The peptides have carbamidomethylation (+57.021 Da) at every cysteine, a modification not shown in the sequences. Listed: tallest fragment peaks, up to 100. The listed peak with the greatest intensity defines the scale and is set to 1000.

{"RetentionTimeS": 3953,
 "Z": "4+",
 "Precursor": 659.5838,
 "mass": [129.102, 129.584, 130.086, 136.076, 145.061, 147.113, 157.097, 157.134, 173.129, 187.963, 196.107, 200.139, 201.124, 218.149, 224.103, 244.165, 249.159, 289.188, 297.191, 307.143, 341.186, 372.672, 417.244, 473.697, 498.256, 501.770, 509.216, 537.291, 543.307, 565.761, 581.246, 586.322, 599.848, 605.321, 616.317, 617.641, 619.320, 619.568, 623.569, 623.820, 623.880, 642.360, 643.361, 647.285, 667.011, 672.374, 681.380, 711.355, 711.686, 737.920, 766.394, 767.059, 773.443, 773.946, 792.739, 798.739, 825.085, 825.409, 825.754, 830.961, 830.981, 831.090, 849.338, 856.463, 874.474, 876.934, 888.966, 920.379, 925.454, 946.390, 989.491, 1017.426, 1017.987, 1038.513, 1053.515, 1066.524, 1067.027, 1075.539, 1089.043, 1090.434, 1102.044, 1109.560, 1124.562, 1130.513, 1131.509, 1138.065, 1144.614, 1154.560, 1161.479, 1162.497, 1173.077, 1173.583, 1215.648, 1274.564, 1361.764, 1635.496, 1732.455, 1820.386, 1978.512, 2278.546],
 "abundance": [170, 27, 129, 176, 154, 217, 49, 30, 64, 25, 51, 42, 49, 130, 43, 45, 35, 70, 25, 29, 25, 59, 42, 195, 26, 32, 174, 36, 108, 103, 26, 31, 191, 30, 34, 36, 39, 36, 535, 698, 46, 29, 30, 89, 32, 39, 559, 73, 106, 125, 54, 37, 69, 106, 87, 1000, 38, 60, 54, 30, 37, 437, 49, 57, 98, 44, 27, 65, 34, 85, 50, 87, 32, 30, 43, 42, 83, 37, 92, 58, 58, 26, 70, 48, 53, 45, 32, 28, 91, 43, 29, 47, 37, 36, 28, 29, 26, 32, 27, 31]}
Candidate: GSPPYRDDSDAIYISRISPQGAAAK (99%)
Mods: none
Molecular formula: C114H179N33O39
Monoisotopic mass: 2634.3038 Da
Error: +0.9 ppm
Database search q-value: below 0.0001
Source protein: Protein lap4 isoform X1 (LOC113496801, A0A7E5VUW9)
Location: 917-941
Organism: Trichoplusia ni
What each peak is: 129.10 is y1-18; 130.09 is y1-17; 136.08 is imm. Y; 145.06 is b2; 147.11 is y1; 200.14 is y2-18; 201.12 is y2-17; 218.15 is y2; 224.10 is b3-18; 289.19 is y3; 417.24 is y5; 543.31 is y11^2+; 581.25 is b11^2+; 599.85 is y12^2+; 623.57 is y23^4+; 623.82 is y23^4+ isotope; 642.36 is y7; 672.37 is y13-18^2+; 681.38 is y13^2+; 737.92 is y14^2+; 766.39 is y21^3+; 773.44 is y15^2+; 773.95 is y15^2+ isotope; 798.74 is y22^3+; 830.96 is y16^2+; 831.09 is y23^3+; 874.47 is y17^2+; 989.49 is y19^2+; 1090.43 is b10; 1161.48 is b11; 1274.56 is b12; 1361.76 is y13

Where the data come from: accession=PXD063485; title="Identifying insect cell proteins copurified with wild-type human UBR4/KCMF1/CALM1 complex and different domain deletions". In terms of species, the sample is from Trichoplusia ni. The sample: strain: High Five cells; material: purified recombinant human UBR4/KCMF1/CALM1 complex with copurified insect proteins; extract: HisTrap affinity and size-exclusion purification. Proteins were proteolysed with trypsin. MS2 spectra: HCD, acquired on Orbitrap Exploris 480.